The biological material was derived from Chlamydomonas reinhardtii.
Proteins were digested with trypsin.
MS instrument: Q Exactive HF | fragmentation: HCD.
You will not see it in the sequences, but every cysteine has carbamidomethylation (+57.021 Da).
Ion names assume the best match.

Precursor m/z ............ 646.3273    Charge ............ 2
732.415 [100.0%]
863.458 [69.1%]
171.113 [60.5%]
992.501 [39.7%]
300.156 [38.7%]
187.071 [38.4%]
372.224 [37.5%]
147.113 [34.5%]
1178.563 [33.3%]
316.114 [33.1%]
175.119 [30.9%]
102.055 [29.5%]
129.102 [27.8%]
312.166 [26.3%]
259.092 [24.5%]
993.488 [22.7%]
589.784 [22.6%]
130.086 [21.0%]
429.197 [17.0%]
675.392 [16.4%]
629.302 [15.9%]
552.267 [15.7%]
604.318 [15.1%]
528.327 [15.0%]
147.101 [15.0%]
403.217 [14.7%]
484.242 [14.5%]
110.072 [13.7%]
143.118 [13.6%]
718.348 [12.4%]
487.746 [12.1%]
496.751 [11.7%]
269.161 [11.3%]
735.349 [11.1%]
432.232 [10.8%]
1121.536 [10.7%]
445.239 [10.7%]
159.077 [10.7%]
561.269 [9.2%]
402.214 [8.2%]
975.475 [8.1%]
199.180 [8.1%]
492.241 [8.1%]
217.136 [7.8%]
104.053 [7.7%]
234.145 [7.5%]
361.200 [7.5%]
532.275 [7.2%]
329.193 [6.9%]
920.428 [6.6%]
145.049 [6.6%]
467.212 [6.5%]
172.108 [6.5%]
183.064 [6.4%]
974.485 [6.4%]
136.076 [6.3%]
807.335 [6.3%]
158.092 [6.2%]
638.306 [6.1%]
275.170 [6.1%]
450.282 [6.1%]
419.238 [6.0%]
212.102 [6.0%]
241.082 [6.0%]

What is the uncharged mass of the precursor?
The calculation (m/z − 1.00728) × 2 returns 1290.640 Da.

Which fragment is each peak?
m/z 102.06: immonium E
m/z 104.05: immonium M
m/z 129.10: y1-H2O
m/z 130.09: y1-NH3
m/z 143.12: a2
m/z 147.11: y1
m/z 159.08: int GE-CO
m/z 171.11: b2
m/z 187.07: int GE
m/z 241.08: int EE-H2O
m/z 259.09: int EE
m/z 275.17: y3
m/z 300.16: b3
m/z 316.11: int GEE
m/z 361.20: int GFR
m/z 372.22: y4
m/z 429.20: b4
m/z 432.23: y8(2+)
m/z 487.75: y9-H2O(2+)
m/z 492.24: int MGFR
m/z 496.75: y9(2+)
m/z 528.33: y5
m/z 552.27: y10-H2O(2+)
m/z 561.27: y10(2+)
m/z 589.78: y11(2+)
m/z 675.39: y6
m/z 732.42: y7
m/z 863.46: y8
m/z 920.43: b8
m/z 974.49: y9-H2O
m/z 975.48: y9-NH3
m/z 992.50: y9
m/z 1121.54: y10
m/z 1178.56: y11

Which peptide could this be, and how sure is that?
1. LGEEMGFRPGAK	0.99

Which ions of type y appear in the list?
y1, y3, y4, y5, y6, y7, y8, y9, y10 and y11.

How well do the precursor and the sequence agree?
+0.8 ppm, based on a calculated m/z of 646.3268.

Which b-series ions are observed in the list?
b2, b3, b4 and b8.

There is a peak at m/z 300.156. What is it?
Ion: b3. m/z: 300.156. Corresponds to the first 3 residues (LGE), charge 1+.